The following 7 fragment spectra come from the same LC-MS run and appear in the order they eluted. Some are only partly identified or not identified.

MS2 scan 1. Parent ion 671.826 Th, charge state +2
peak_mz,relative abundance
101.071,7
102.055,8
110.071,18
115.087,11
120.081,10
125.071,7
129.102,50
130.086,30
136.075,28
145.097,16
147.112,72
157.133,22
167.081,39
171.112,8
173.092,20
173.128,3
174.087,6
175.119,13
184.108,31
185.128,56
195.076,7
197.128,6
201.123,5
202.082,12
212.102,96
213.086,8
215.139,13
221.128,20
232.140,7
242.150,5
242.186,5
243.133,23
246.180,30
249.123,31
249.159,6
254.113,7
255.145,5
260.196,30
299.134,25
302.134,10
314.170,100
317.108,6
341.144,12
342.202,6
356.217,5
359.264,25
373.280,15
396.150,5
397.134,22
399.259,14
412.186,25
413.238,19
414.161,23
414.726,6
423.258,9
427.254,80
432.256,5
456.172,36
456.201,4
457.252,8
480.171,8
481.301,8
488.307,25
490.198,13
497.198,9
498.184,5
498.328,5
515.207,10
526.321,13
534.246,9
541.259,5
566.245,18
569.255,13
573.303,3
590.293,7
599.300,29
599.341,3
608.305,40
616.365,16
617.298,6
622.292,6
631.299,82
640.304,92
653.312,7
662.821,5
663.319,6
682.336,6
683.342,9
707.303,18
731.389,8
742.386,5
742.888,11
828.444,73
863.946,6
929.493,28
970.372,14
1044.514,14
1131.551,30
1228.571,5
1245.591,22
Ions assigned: 147.11 -> y(1) +K; 260.20 -> y(2) +L; 373.28 -> y(3) +L; 488.31 -> y(4) +D; 616.37 -> y(5) +Q; 731.39 -> y(6) +D; 828.44 -> y(7) +P; 414.73 -> y(7) 2+; 929.49 -> y(8) +T; 1044.51 -> y(9) +D; 1131.55 -> y(10) +S; 1245.59 -> y(11) +N; 212.10 -> b(2) +PN; 299.13 -> b(3) +S; 414.16 -> b(4) +D; 515.21 -> b(5) +T; 970.37 -> b(9); 129.10 -> y(1)-H2O; 130.09 -> y(1)-NH3; 242.19 -> y(2)-H2O; 599.34 -> y(5)-NH3; 1228.57 -> y(11)-NH3; 195.08 -> b(2)-NH3; 396.15 -> b(4)-H2O; 397.13 -> b(4)-NH3; 497.20 -> b(5)-H2O; 498.18 -> b(5)-NH3; 184.11 -> a(2); 662.82 -> parent-H2O 2+; 663.32 -> parent-NH3 2+; 317.11 -> internal-NSD; 341.14 -> internal-PDQ; 342.20 -> internal-DLL; 456.17 -> internal-PDQD; 569.26 -> internal-PDQDL; 682.34 -> internal-PDQDLL; 101.07 -> immonium Q
Sequences that fit:
1. PNSDTPDQDLLK (99%)
Modified residues: none; Share of listed intensity explained: 40%; Cleavages seen: 11 of 11; Source protein: Extracellular solute-binding protein family 1 (Cthe_1020, A3DE73); Taxon: Acetivibrio thermocellus; Specificity: one end was not made by the enzyme

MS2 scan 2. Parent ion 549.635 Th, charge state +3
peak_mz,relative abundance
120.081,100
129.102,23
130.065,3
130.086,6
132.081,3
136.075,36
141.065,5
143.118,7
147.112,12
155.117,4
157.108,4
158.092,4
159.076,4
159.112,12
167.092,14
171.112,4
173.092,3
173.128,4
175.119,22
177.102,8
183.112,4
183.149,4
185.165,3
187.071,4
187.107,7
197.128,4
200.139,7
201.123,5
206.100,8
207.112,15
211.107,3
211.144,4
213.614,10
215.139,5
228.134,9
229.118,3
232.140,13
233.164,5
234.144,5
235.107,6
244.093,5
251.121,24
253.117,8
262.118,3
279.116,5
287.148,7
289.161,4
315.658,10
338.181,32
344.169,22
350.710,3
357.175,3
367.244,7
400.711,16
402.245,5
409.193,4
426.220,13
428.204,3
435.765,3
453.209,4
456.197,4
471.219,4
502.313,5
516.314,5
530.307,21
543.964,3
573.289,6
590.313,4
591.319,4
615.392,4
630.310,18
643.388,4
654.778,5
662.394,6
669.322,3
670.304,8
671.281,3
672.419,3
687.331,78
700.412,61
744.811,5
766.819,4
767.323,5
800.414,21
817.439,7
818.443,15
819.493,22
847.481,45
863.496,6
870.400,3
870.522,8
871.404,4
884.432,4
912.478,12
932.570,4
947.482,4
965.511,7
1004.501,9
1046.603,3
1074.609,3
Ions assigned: 175.12 -> y(1) +R; 232.14 -> y(2) +G; 426.22 -> y(3) +H(cam); 213.61 -> y(3) 2+; 573.29 -> y(4) +F; 287.15 -> y(4) 2+; 630.31 -> y(5) +G; 315.66 -> y(5) 2+; 687.33 -> y(6) +G; 344.17 -> y(6) 2+; 800.41 -> y(7) +L; 400.71 -> y(7) 2+; 947.48 -> y(8) +F; 1004.50 -> y(9) +G; 367.24 -> b(3) +RPL; 530.31 -> b(4) +Y; 643.39 -> b(5) +I; 700.41 -> b(6) +G; 350.71 -> b(6) 2+; 847.48 -> b(7) +F; 1074.61 -> b(10) +LGG; 157.11 -> y(1)-H2O; 158.09 -> y(1)-NH3; 409.19 -> y(3)-NH3; 670.30 -> y(6)-NH3; 502.31 -> a(4); 615.39 -> a(5); 672.42 -> a(6); 543.96 -> parent-NH3 3+; 143.12 -> internal-IG-CO; 171.11 -> internal-IG; 183.15 -> internal-PL-CO; 211.14 -> internal-PL; 228.13 -> internal-LGG; 262.12 -> internal-GGF; 456.20 -> internal-GGFH(cam); 120.08 -> immonium F; 136.08 -> immonium Y
Sequences that fit:
1. RPLYIGFLGGFH(cam)GR (75%)

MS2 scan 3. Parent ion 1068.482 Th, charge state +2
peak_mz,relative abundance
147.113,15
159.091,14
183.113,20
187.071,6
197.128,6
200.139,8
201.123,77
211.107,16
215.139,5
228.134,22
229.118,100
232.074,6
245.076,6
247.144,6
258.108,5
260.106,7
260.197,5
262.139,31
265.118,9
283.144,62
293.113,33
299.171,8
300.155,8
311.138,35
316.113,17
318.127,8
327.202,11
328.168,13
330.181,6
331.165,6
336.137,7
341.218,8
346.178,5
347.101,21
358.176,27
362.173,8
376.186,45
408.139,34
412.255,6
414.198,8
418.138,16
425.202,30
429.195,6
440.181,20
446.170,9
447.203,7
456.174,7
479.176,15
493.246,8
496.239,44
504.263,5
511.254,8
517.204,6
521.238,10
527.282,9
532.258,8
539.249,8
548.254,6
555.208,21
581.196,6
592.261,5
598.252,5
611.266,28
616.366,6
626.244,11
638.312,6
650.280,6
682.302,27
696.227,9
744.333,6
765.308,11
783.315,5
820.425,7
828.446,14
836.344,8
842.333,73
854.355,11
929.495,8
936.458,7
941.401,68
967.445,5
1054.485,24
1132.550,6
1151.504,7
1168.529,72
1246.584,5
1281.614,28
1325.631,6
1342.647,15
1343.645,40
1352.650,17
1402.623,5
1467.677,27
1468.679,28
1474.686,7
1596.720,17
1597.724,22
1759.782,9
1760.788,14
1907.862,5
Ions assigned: 147.11 -> y(1) +K; 262.14 -> y(2) +D; 425.20 -> y(3) +Y; 496.24 -> y(4) +A; 611.27 -> y(5) +D; 682.30 -> y(6) +A; 842.33 -> y(7) +C(cam); 941.40 -> y(8) +V; 1054.49 -> y(9) +I; 1168.53 -> y(10) +N; 1281.61 -> y(11) +I; 1352.65 -> y(12) +A; 1467.68 -> y(13) +D; 1596.72 -> y(14) +E; 1759.78 -> y(15) +Y; 229.12 -> b(2) +EV; 376.19 -> b(3) +F; 539.25 -> b(4) +Y; 783.32 -> b(6) +ED; 854.36 -> b(7) +A; 967.45 -> b(8) +I; 1151.50 -> y(10)-NH3; 211.11 -> b(2)-H2O; 358.18 -> b(3)-H2O; 521.24 -> b(4)-H2O; 650.28 -> b(5)-H2O; 765.31 -> b(6)-H2O; 836.34 -> b(7)-H2O; 201.12 -> a(2); 511.25 -> a(4); 187.07 -> internal-DA; 200.14 -> internal-IN-CO; 228.13 -> internal-IN; 232.07 -> internal-C(cam)A; 245.08 -> internal-ED; 247.14 -> internal-VF; 258.11 -> internal-ADA; 260.11 -> internal-VC(cam); 265.12 -> internal-YE-CO; 283.14 -> internal-FY-CO; 293.11 -> internal-YE; 299.17 -> internal-AIN; 300.16 -> internal-DAI; 311.14 -> internal-FY; 316.11 -> internal-EDA; 327.20 -> internal-NIV; 341.22 -> internal-INI; 347.10 -> internal-C(cam)AD; 408.14 -> internal-YED; 412.26 -> internal-AINI; 414.20 -> internal-DAIN; 418.14 -> internal-C(cam)ADA; 429.20 -> internal-EDAI; 440.18 -> internal-FYE; 446.17 -> internal-VC(cam)AD; 479.18 -> internal-YEDA; 555.21 -> internal-FYED; 1468.68 -> y(13) isotope; 1597.72 -> y(14) isotope; 1760.79 -> y(15) isotope
Sequences that fit:
1. EVFYEDAINIVC(cam)ADAYDK at M+1 (99%)
Modified residues: carbamidomethylation on C12; Share of listed intensity explained: 80%; Cleavages seen: 16 of 17; Source protein: Trigger factor (tig, A3DJ09); Taxon: Acetivibrio thermocellus

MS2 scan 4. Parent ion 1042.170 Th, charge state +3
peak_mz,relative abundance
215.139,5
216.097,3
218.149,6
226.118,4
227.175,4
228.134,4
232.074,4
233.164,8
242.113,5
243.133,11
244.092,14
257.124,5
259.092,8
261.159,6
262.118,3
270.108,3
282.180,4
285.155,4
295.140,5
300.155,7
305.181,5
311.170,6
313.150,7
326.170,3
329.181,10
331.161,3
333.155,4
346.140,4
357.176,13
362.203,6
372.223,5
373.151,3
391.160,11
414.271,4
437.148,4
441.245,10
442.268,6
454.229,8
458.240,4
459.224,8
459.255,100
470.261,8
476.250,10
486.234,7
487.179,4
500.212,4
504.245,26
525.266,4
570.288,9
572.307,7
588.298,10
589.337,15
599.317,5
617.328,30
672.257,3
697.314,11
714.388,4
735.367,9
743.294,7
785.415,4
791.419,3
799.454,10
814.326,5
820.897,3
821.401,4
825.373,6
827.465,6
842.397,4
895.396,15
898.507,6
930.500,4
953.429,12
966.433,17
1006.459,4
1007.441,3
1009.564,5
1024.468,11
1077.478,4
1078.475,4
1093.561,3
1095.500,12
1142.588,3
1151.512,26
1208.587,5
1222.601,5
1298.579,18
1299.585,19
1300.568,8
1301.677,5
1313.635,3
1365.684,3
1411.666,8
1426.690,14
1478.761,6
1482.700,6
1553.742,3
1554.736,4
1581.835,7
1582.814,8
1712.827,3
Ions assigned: 218.15 -> y(2) +AK; 305.18 -> y(3) +S; 362.20 -> y(4) +G; 459.26 -> y(5) +P; 588.30 -> y(6) +E; 735.37 -> y(7) +F; 895.40 -> y(8) +C(cam); 966.43 -> y(9) +A; 1151.51 -> y(11) +GQ; 1298.58 -> y(12) +F; 1411.67 -> y(13) +L; 1482.70 -> y(14) +A; 1553.74 -> y(15) +A; 261.16 -> b(2) +LF; 504.25 -> b(5) +GGE; 617.33 -> b(6) +I; 827.47 -> b(8) +PI; 898.51 -> b(9) +A; 1313.64 -> b(14); 441.25 -> y(5)-H2O; 570.29 -> y(6)-H2O; 486.23 -> b(5)-H2O; 599.32 -> b(6)-H2O; 233.16 -> a(2); 476.25 -> a(5); 589.34 -> a(6); 215.14 -> internal-EI-CO; 216.10 -> internal-GSA; 232.07 -> internal-AC(cam); 242.11 -> internal-PGS; 243.13 -> internal-EI; 244.09 -> internal-DQ; 257.12 -> internal-QQ; 262.12 -> internal-FGG; 282.18 -> internal-PIA; 300.16 -> internal-GEI; 313.15 -> internal-PGSA; 333.16 -> internal-FGQ; 357.18 -> internal-GGEI; 391.16 -> internal-FGGE; 437.15 -> internal-C(cam)FE; 454.23 -> internal-PIAGD; 525.27 -> internal-PIAGDA; 1299.59 -> y(12) isotope; 1554.74 -> y(15) isotope
Sequences that fit:
1. LFGGEIPIAGDAGDQQAALFGQAC(cam)FEPGSAK at M+2 (98%)
Modified residues: carbamidomethylation on C24; Share of listed intensity explained: 62%; Cleavages seen: 19 of 30; Source protein: Glycerol kinase (glpK, B5Y790); Taxon: Coprothermobacter proteolyticus

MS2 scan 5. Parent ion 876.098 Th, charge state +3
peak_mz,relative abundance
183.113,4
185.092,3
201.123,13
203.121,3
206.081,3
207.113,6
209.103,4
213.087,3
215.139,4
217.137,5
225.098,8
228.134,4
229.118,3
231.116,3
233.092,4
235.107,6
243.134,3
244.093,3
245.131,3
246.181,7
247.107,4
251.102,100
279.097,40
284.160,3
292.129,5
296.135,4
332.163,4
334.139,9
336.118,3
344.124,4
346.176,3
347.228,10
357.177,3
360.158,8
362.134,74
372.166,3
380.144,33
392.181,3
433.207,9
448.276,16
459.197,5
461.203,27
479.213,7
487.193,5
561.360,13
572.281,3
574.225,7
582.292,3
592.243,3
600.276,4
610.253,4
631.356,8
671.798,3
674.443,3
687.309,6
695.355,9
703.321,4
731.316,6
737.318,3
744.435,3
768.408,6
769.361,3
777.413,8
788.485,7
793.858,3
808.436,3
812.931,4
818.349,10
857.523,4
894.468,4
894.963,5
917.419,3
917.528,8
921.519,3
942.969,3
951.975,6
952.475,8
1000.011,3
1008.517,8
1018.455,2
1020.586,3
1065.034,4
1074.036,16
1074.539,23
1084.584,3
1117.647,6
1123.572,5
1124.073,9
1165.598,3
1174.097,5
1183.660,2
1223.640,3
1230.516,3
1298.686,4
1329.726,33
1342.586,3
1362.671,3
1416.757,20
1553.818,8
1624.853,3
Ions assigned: 246.18 -> y(2) +VK; 347.23 -> y(3) +T; 448.28 -> y(4) +T; 561.36 -> y(5) +L; 674.44 -> y(6) +I; 788.49 -> y(7) +N; 917.53 -> y(8) +E; 1117.65 -> y(10) +SL; 1329.73 -> y(12) +PD; 1416.76 -> y(13) +S; 1553.82 -> y(14) +H; 777.41 -> y(14) 2+; 1624.85 -> y(15) +A; 812.93 -> y(15) 2+; 894.47 -> y(16) 2+ +Y; 951.98 -> y(17) 2+ +D; 1008.52 -> y(18) 2+ +I; 1074.04 -> y(19) 2+ +M; 1123.57 -> y(20) 2+ +V; 1174.10 -> y(21) 2+ +T; 279.10 -> b(2) +DY; 380.14 -> b(3) +T; 479.21 -> b(4) +V; 610.25 -> b(5) +M; 768.41 -> y(14)-H2O 2+; 942.97 -> y(17)-H2O 2+; 1000.01 -> y(18)-NH3 2+; 1065.03 -> y(19)-H2O 2+; 362.13 -> b(3)-H2O; 461.20 -> b(4)-H2O; 592.24 -> b(5)-H2O; 251.10 -> a(2); 183.11 -> internal-TV-H2O; 185.09 -> internal-SP; 201.12 -> internal-TV; 203.12 -> internal-VM-CO; 207.11 -> internal-YA-CO; 209.10 -> internal-AH; 213.09 -> internal-PD; 215.14 -> internal-LT; 217.14 -> internal-MI-CO; 225.10 -> internal-HS; 228.13 -> internal-NI; 229.12 -> internal-ID; 231.12 -> internal-VM; 235.11 -> internal-YA; 243.13 -> internal-LE; 244.09 -> internal-EN; 245.13 -> internal-MI; 296.14 -> internal-AHS; 332.16 -> internal-TVM; 357.18 -> internal-LEN; 360.16 -> internal-MID; 372.17 -> internal-YAH; 392.18 -> internal-IDY; 459.20 -> internal-YAHS; 487.19 -> internal-DYAH; 894.96 -> y(16) 2+ isotope; 952.48 -> y(17) 2+ isotope; 1074.54 -> y(19) 2+ isotope; 1124.07 -> y(20) 2+ isotope
Sequences that fit:
1. DYTVMIDYAHSPDSLENILTTVK at M+1 (99%)
Modified residues: none; Share of listed intensity explained: 80%; Cleavages seen: 18 of 22; Source protein: UDP-N-acetylmuramoyl-L-alanyl-D-glutamate--2,6-diaminopimelate ligase (murE, A3DE31); Taxon: Acetivibrio thermocellus

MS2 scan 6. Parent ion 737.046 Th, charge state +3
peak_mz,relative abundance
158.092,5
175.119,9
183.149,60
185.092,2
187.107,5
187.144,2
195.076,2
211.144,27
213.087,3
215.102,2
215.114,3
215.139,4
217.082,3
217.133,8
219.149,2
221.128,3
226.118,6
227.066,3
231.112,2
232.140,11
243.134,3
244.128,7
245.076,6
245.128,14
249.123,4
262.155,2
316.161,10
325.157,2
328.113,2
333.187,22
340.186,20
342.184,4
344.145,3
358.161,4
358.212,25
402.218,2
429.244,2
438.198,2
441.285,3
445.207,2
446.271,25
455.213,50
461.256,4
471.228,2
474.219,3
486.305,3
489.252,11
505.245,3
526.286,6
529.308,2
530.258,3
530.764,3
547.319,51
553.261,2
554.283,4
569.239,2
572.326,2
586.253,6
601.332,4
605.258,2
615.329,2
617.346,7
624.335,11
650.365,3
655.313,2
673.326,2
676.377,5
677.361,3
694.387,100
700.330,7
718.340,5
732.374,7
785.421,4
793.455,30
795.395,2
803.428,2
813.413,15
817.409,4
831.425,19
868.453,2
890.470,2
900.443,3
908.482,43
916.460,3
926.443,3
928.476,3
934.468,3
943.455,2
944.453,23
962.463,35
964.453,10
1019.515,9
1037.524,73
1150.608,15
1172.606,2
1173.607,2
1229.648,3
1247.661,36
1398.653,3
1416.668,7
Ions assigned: no ion series assigned
Sequences that fit: not identified

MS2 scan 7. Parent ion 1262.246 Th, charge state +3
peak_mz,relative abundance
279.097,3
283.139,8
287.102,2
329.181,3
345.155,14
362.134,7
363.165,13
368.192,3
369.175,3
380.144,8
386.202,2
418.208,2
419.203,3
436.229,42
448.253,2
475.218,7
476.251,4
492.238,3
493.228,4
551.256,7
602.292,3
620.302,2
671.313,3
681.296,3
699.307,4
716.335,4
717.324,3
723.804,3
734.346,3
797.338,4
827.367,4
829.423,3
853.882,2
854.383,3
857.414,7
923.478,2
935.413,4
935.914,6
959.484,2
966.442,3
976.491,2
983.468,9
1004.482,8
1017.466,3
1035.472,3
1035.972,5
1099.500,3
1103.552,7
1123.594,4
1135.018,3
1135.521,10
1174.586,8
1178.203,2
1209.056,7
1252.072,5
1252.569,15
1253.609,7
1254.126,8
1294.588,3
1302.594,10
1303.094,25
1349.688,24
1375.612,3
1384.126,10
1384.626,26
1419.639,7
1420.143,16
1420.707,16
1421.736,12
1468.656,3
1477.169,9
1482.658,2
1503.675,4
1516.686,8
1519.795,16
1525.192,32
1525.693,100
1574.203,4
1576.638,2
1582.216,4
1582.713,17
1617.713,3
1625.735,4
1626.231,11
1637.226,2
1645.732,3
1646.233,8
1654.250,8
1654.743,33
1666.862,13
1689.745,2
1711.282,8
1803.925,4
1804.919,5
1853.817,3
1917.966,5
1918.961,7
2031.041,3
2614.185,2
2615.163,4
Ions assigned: 436.23 -> y(3) +NFR; 551.26 -> y(4) +D; 827.37 -> y(6) +FE; 983.47 -> y(7) +R; 492.24 -> y(7) 2+; 723.80 -> y(11) 2+; 797.34 -> y(12) 2+ +F; 853.88 -> y(13) 2+ +L; 935.41 -> y(14) 2+ +Y; 1035.47 -> y(16) 2+ +TV; 1099.50 -> y(17) 2+ +Q; 1135.02 -> y(18) 2+ +A; 1252.07 -> y(20) 2+ +SF; 1302.59 -> y(21) 2+ +T; 1384.13 -> y(22) 2+ +Y; 1419.64 -> y(23) 2+ +A; 1477.17 -> y(24) 2+ +N(deam); 1525.69 -> y(25) 2+ +P; 1582.71 -> y(26) 2+ +N; 1626.23 -> y(27) 2+ +S; 1654.74 -> y(28) 2+ +G; 1711.28 -> y(29) 2+ +L; 363.17 -> b(3) +FSQ; 476.25 -> b(4) +L; 620.30 -> b(6) +GS; 734.35 -> b(7) +N; 1017.47 -> b(10) +PN(deam)A; 419.20 -> y(3)-NH3; 966.44 -> y(7)-NH3; 1576.64 -> y(12)-NH3; 1375.61 -> y(22)-NH3 2+; 1468.66 -> y(24)-NH3 2+; 1516.69 -> y(25)-H2O 2+; 1574.20 -> y(26)-NH3 2+; 1617.71 -> y(27)-NH3 2+; 1645.73 -> y(28)-H2O 2+; 345.16 -> b(3)-H2O; 602.29 -> b(6)-H2O; 716.34 -> b(7)-H2O; 717.32 -> b(7)-NH3; 448.25 -> a(4); 329.18 -> internal-SQL; 386.20 -> internal-SQLG; 854.38 -> y(13) 2+ isotope; 935.91 -> y(14) 2+ isotope; 1035.97 -> y(16) 2+ isotope; 1135.52 -> y(18) 2+ isotope; 1252.57 -> y(20) 2+ isotope; 1303.09 -> y(21) 2+ isotope; 1384.63 -> y(22) 2+ isotope; 1420.14 -> y(23) 2+ isotope; 1646.23 -> y(28)-H2O 2+ isotope
Sequences that fit:
1. FSQLGSNPN(deam)AYTSFAQTVYLFSC(cam)TDRFEDNFR at M+1 (85%)
Modified residues: deamidation on N9 and carbamidomethylation on C23; Share of listed intensity explained: 63%; Cleavages seen: 21 of 31; Source protein: Peptidase M16 domain protein (Cthe_0985, A3DE38); Taxon: Acetivibrio thermocellus

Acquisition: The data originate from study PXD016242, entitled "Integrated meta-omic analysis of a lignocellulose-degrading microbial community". Cells separated from substrate by centrifugation, bead-beating lysis, SDS-PAGE with each lane cut into 16 slices, in-gel trypsin digestion, C18 desalting; nanoLC-MS/MS on Q Exactive, 90 min gradient, data-dependent top-10, label-free quantification. Recorded for this sample: organism: SEM1b microbial consortium (Ruminiclostridium thermocellum, Coprothermobacter proteolyticus, Methanothermobacter thermautotrophicus and others); material: cells from culture; medium: spruce cellulose medium; time: 18 h. Digestion of the proteins employed trypsin. Fragmentation: HCD; instrument: Q Exactive.